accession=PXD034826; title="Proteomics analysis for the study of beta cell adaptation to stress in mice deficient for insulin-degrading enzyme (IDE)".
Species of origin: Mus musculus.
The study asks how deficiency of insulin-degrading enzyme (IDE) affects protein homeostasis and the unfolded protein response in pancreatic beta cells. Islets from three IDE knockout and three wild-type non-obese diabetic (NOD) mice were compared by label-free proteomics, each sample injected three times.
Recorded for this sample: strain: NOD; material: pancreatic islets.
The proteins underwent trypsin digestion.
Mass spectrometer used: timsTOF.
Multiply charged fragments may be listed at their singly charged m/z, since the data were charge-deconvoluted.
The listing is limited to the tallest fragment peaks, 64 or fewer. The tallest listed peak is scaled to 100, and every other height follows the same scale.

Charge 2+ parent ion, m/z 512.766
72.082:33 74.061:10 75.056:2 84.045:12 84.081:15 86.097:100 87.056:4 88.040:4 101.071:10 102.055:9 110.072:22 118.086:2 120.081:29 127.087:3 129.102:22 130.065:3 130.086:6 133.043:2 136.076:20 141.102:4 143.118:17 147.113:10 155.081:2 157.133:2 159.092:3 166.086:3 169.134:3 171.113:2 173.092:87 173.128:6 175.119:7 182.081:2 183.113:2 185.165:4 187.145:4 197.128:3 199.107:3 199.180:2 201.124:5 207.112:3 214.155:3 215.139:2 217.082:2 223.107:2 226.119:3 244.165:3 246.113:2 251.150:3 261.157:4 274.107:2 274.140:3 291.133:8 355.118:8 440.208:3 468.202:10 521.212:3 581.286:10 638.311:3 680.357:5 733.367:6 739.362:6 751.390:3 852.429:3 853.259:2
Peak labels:
86.097  L/I immonium
173.092  y2
72.082  V immonium
110.072  H immonium
143.118  int VA-CO
581.286  b5
74.061  T immonium
468.202  b4
355.118  b3
680.357  b6
251.150  int HL
751.390  b7
199.107  int TP
274.140  y3
440.208  a4
155.081  y2-H2O
171.113  int VA
133.043  C(cam) immonium
ID: GC(+57.02)HLLVATPG, 0.99
Formula: C44H73N13O13S
Bonds covered: 6 of 9
Termini: one end was not made by the enzyme
Order not shown by the fragments: G1-H3, P9-G10